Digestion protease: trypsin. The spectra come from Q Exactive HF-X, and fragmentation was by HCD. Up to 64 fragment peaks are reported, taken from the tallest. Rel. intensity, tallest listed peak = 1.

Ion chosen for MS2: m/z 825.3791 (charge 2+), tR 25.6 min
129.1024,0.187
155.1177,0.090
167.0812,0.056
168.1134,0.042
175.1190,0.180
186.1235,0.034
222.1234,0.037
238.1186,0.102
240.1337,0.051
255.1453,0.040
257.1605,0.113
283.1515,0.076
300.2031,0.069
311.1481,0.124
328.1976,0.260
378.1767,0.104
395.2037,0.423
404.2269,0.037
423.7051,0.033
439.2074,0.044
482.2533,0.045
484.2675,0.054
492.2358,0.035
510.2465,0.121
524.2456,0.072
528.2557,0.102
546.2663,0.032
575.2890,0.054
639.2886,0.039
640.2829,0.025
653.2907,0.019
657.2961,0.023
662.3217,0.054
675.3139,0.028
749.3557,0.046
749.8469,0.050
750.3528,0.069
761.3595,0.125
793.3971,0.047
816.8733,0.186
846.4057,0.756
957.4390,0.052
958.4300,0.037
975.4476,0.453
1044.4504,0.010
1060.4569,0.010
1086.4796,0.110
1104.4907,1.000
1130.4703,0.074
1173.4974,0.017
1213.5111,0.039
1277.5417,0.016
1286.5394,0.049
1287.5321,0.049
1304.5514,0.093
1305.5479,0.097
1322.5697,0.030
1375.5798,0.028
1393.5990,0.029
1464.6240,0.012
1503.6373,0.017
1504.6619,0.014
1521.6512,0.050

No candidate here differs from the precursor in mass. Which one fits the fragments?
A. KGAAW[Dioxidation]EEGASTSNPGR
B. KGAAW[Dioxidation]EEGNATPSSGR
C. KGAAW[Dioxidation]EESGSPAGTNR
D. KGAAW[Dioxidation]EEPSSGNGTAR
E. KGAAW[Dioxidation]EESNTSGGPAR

Chosen: D (KGAAW[Dioxidation]EEPSSGNGTAR).

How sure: 0.90
Fragment matches:
- b2-H2O+, 168.11
- y1+, 175.12
- b2+, 186.12
- b3-NH3+, 240.13
- b3+, 257.16
- a4+, 300.20
- b4+, 328.20
- y4+, 404.23
- y9++, 423.71
- b5-H2O+, 528.26
- b5+, 546.27
- y6+, 575.29
- b6-H2O+, 657.30
- y7+, 662.32
- b6+, 675.31
- y8+, 749.36
- parent-NH3++, 816.87
- y9+, 846.41
- y10-H2O+, 957.44
- y10-NH3+, 958.43
- y10+, 975.45
- y11-H2O+, 1086.48
- y11+, 1104.49
- y12-H2O+, 1304.55
- y12-H2O+ isotope, 1305.55
- y12+, 1322.57
- y13-H2O+, 1375.58
- y13+, 1393.60
- y14+, 1464.62
- y15-H2O+, 1503.64
- y15+, 1521.65